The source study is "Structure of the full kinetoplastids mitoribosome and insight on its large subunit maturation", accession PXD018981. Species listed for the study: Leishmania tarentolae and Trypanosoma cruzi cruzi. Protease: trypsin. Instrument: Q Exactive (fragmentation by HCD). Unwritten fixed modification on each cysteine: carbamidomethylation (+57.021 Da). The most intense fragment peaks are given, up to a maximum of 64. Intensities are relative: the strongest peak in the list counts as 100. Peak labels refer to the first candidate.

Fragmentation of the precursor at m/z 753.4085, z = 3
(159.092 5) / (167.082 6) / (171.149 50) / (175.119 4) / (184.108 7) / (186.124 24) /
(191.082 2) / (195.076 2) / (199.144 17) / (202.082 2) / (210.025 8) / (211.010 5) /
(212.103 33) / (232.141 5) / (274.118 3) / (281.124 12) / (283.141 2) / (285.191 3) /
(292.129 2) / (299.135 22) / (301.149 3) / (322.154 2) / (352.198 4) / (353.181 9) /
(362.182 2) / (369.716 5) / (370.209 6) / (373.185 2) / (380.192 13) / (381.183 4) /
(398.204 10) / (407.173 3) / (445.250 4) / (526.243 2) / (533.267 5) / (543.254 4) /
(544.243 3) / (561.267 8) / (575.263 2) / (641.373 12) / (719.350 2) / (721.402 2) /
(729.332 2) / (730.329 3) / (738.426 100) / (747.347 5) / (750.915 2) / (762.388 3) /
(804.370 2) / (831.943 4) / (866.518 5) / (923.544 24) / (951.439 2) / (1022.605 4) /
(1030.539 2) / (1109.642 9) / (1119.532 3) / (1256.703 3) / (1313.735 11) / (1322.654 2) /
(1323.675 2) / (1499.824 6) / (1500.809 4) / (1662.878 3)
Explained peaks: 738.426 [y7]; 171.149 [a2]; 212.103 [PN internal]; 923.544 [y9]; 186.124 [GK internal]; 299.135 [PNS internal]; 199.144 [b2]; 641.373 [y6]; 281.124 [PNS-H2O internal]; 1313.735 [y13]; 398.204 [VPNS internal]; 1109.642 [y11]; 561.267 [PNSVY internal]; 184.108 [PN-CO internal]; 370.209 [VNVG internal]; 1499.824 [y14]; 369.716 [y7²⁺]; 232.141 [y2]; 747.347 [PNSVYW internal]; 866.518 [y8]; 159.092 [imm(W)]; 175.119 [y1]; 831.943 [y15²⁺]; 1022.605 [y10]; 445.250 [y4]; 301.149 [NSV internal]; 1662.878 [y15]; 407.173 [YWG internal]; 274.118 [GFS-H2O internal]; 1256.703 [y12]; 285.191 [VGK internal]; 721.402 [y7-NH3]; 292.129 [GFS internal]; 283.141 [NSV-H2O internal]; 202.082 [NS internal]; 1030.539 [y19²⁺]
Potential peptides:
  VVPNSVYWGFSVGKPPVNVGR, very high
PTMs: none
Mass error: +1.3 ppm
Explained intensity: 80%
Backbone bonds with an ion: 14 of 20
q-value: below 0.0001
Protein: Pseudouridylate synthase RPUSD4, mitochondrial (LtaPh_0102800, A0A640K7I0)
Position in protein: 244-264
Taxon: Leishmania tarentolae
Measured neutral mass: 2257.204 Da